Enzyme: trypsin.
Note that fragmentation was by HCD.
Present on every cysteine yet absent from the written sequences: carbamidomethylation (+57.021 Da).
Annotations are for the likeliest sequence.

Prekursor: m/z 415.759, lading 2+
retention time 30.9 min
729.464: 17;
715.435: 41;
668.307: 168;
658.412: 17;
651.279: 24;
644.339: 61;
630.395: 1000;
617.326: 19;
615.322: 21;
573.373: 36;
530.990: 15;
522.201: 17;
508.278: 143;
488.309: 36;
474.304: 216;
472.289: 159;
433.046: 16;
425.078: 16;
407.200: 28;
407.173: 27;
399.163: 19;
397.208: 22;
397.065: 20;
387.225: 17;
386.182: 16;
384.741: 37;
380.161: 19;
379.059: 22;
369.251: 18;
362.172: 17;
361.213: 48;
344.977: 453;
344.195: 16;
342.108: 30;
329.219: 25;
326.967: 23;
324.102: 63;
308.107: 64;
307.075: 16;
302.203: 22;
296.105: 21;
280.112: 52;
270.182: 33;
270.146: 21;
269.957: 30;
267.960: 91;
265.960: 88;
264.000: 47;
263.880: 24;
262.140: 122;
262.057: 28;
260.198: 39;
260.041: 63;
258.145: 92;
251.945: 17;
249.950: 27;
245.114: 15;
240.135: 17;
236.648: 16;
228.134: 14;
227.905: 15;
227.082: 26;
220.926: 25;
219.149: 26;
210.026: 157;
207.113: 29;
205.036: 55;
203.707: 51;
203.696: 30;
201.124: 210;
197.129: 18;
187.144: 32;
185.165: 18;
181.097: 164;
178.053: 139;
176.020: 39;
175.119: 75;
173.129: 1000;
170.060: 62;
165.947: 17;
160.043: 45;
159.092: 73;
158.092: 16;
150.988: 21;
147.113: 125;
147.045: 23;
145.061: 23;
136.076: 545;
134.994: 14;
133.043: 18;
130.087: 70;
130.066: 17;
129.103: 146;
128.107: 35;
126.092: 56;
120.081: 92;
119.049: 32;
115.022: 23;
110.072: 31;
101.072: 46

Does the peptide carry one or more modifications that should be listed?
No.

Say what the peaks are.
175.119 is y1 +R, 474.304 is y4 +IVS, 573.373 is y5 +V, 630.395 is y6 +G, 729.464 is y7 +V, 201.124 is b2 +TV, 258.145 is b3 +G, 158.092 is y1-17, 344.195 is y3-17, 240.135 is b3-18, 173.129 is a2, 270.182 is int GVI, 369.251 is int VGVI

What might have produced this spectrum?
* TVGVIVSR: 99%

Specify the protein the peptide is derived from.
Transcription factor 20 (TCF20, Q9UGU0), residues 603 to 610.

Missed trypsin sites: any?
Missed sites: 0.

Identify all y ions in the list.
y1, y4, y5, y6 and y7.